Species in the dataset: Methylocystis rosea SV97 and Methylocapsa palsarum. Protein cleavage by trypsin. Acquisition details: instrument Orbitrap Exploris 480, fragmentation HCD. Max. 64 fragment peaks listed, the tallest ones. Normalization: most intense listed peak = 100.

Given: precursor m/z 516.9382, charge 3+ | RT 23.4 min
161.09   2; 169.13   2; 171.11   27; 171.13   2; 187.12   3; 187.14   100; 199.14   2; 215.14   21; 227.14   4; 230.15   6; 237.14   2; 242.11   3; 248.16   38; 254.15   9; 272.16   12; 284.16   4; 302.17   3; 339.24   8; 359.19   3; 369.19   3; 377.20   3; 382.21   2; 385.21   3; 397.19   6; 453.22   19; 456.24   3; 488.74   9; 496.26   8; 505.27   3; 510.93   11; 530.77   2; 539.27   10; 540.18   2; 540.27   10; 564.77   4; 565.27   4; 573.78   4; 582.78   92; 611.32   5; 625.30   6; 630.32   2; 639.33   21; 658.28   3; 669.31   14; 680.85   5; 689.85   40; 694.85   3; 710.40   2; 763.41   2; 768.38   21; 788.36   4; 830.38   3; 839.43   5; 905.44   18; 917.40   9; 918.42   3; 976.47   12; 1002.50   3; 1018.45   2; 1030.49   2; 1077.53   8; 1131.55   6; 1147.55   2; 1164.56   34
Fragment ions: 248.16 = y2; 377.20 = y3; 540.27 = y4; 669.31 = y5; 768.38 = y6; 905.44 = y7; 453.22 = y7^2+; 976.47 = y8; 488.74 = y8^2+; 1077.53 = y9; 539.27 = y9^2+; 1164.56 = y10; 582.78 = y10^2+; 639.33 = y11^2+; 689.85 = y12^2+; 171.11 = b2; 272.16 = b3; 230.15 = y2-H2O; 359.19 = y3-H2O; 573.78 = y10-H2O^2+; 630.32 = y11-H2O^2+; 680.85 = y12-H2O^2+; 254.15 = b3-H2O; 763.41 = b8-H2O; 382.21 = b8-H2O^2+; 510.93 = p-H2O^3+; 187.14 = int. IT-CO; 215.14 = int. IT; 237.14 = int. HV; 284.16 = int. TIS-H2O; 302.17 = int. TIS; 397.19 = int. STAH
Possible sequences:
1) GITISTAHVEYETK (prob. 99%)
Modifications: none | Molecular formula: C68H109N17O24 | Theoretical neutral mass: 1547.7831 Da | Error: +6.2 ppm | Backbone bonds with an ion: 11 of 13 | Neutral mass: 1547.793 Da | Residues whose order the peaks leave open: G1-I2, T13-K14